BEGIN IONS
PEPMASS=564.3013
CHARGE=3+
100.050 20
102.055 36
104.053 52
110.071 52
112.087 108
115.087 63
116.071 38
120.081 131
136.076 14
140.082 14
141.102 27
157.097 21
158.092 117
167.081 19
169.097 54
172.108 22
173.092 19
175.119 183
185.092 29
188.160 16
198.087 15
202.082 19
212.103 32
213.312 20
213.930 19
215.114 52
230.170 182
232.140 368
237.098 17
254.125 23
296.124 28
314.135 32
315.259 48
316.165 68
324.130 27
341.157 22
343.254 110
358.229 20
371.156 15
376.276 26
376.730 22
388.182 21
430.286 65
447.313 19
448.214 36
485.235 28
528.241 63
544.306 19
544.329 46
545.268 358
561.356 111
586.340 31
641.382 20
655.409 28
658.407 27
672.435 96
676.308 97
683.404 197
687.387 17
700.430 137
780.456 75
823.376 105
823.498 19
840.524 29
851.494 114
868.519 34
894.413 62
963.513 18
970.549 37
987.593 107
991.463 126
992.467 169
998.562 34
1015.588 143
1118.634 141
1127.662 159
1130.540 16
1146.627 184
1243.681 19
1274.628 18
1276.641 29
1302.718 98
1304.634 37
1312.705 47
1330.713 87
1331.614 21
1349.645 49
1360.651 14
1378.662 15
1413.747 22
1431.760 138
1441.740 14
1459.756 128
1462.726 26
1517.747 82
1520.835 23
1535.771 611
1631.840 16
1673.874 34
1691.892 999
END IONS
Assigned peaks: 175.12 (y(1)) | 232.14 (y(2)) | 448.21 (y(4)) | 545.27 (y(5)) | 676.31 (y(6)) | 823.38 (y(7)) | 894.41 (y(8)) | 991.46 (y(9)) | 343.25 (b(1)) | 430.29 (b(2)) | 544.33 (b(3)) | 700.43 (b(4)) | 868.52 (b(6)) | 1015.59 (b(7)) | 1146.63 (b(8)) | 1243.68 (b(9)) | 1330.71 (b(10)) | 1459.76 (b(11)) | 158.09 (y(1)-17) | 215.11 (y(2)-17) | 528.24 (y(5)-17) | 1130.54 (y(10)-17) | 1331.61 (y(12)-17) | 683.40 (b(4)-17) | 780.46 (b(5)-17) | 851.49 (b(6)-17) | 998.56 (b(7)-17) | 1312.71 (b(10)-18) | 1441.74 (b(11)-18) | 315.26 (a(1)) | 672.44 (a(4)) | 840.52 (a(6)) | 987.59 (a(7)) | 1118.63 (a(8)) | 1302.72 (a(10)) | 1431.76 (a(11)) | 141.10 (PA-28 internal) | 157.10 (PS-28 internal) | 167.08 (PS-18 internal) | 169.10 (PA internal) | 185.09 (PS internal) | 202.08 (SN internal) | 296.12 (PSE-18 internal) | 314.14 (PSE internal) | 316.17 (PAF internal) | 371.16 (PSEG internal) | 102.06 (immonium E) | 104.05 (immonium M) | 112.09 (immonium R-17) | 120.08 (immonium F) | 230.17 (intact tag)
Proposed peptide: [TMT6plex]-LSNRPAFMPSEGR, high, 99%
Modifications: a TMT 6/10/11-plex tag on the N-terminus; Molecular formula: C70[13C]4H120N21[15N]O21S; Monoisotopic mass: 1689.8824 Da; Precursor mass error: -0.2 ppm; Cleavages seen: 12 of 12; Taxon: Homo sapiens; Precursor neutral mass: 1689.882 Da; Residues whose order the peaks leave open: none

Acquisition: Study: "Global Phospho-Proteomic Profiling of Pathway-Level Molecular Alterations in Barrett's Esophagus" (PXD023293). The sample was taken from Homo sapiens. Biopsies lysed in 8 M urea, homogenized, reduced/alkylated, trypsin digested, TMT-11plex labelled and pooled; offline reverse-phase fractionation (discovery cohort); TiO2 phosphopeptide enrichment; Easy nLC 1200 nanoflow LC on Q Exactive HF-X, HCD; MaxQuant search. Sample details: material: esophageal biopsy; multiplexed: Barrett's esophagus, paired adjacent normal and non-Barrett's control biopsies. Cleavage enzyme: trypsin. Spectra from Q Exactive HF-X. Processing: isotope clusters collapsed and converted to charge 1; other peaks left as measured.